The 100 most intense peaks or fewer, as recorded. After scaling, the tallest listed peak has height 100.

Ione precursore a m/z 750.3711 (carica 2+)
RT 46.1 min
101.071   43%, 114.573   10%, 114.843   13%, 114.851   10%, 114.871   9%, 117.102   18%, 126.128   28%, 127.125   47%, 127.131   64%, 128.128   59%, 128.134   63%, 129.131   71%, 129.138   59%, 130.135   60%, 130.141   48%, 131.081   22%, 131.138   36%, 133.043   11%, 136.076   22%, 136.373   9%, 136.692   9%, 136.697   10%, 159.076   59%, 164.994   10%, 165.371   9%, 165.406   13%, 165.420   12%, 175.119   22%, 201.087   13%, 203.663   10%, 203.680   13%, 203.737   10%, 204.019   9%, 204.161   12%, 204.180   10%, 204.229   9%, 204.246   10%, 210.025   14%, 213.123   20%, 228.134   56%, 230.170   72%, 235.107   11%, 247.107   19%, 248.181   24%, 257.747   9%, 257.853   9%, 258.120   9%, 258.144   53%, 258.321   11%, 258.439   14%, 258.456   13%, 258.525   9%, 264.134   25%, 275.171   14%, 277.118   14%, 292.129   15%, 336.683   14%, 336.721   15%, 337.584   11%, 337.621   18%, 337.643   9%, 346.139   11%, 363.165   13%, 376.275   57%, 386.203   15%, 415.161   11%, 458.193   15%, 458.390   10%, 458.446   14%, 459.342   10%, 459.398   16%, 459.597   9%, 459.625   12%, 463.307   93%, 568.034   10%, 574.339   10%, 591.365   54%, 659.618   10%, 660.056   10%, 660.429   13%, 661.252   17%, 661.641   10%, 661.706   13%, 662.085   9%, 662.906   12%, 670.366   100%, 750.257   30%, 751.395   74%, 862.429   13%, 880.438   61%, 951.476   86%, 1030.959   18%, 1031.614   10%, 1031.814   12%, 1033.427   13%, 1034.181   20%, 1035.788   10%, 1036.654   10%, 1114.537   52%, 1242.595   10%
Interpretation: SAVQYAEC(+57.02)QSK(+229.16)
Confidence: 99%
Other candidates: -
Mods: carbamidomethylation on C8 and a TMT 6/10/11-plex tag on K11 | Chemical formula: C60[13C]4H103N16[15N]O22S | Cleavages seen: 8 of 10 | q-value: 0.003 | Species: Mus musculus | Precursor neutral mass: 1498.728 Da | Residues the ladder does not order: S1-A2, E7-C8
Fragment ions:
immonium Q	101.071
tag reporter	126.128
tag reporter	127.125
tag reporter	127.131
tag reporter	128.128
tag reporter	128.134
tag reporter	129.131
tag reporter	129.138
tag reporter	130.135
tag reporter	130.141
tag reporter	131.138
immonium C(cam)	133.043
immonium Y	136.076
b2	159.076
whole tag	230.170
b3	258.144
int(QYA)	363.165
y1	376.275
b4	386.203
y2	463.307
y3-17	574.339
y3	591.365
y5-18	862.429
y5	880.438
y6	951.476
y7	1114.537
y8	1242.595

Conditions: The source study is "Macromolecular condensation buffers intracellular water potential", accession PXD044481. Taxonomy: Mus musculus. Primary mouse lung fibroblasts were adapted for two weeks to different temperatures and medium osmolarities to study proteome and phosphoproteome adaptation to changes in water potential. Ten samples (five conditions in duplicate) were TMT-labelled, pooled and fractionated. Protein cleavage by trypsin. Peptides were fragmented with HCD and the spectra were recorded on Q Exactive.